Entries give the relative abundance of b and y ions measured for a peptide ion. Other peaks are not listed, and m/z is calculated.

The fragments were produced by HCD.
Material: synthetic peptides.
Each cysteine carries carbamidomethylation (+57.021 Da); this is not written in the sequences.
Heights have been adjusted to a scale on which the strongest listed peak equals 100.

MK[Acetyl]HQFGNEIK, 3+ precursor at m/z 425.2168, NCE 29
> (147.113 99) = y_1
> (220.110 13) = b_3²⁺
> (260.197 85) = y_2
> (284.139 23) = b_4²⁺
> (302.153 19) = b_2
> (354.190 6) = y_6²⁺
> (357.673 2) = b_5²⁺
> (389.239 10) = y_3
> (439.212 87) = b_3
> (443.205 21) = b_7²⁺
> (486.749 32) = y_8²⁺
> (503.282 18) = y_4
> (507.727 22) = b_8²⁺
> (560.304 100) = y_5
> (567.271 35) = b_4
> (571.801 77) = y_9²⁺
> (707.372 49) = y_6
> (714.339 11) = b_5
> (771.361 10) = b_6
> (835.431 19) = y_7
> (885.404 19) = b_7
> (972.490 3) = y_8
> (1014.446 19) = b_8

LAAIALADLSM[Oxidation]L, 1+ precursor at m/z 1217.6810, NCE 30
> (185.128 17) = b_2
> (256.166 60) = b_3
> (279.137 17) = y_2
> (366.169 22) = y_3
> (369.250 43) = b_4
> (440.287 100) = b_5
> (479.253 3) = y_4
> (553.371 33) = b_6
> (594.280 4) = y_5
> (624.408 14) = b_7
> (665.317 7) = y_6
> (739.435 44) = b_8
> (778.401 6) = y_7
> (852.519 5) = b_9
> (939.551 3) = b_10

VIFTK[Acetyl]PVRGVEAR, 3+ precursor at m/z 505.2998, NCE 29
> (213.160 6) = b_2
> (246.156 5) = y_2
> (442.259 4) = y_8²⁺
> (527.312 5) = y_9²⁺
> (577.836 17) = y_10²⁺
> (651.370 100) = y_11²⁺
> (707.912 9) = y_12²⁺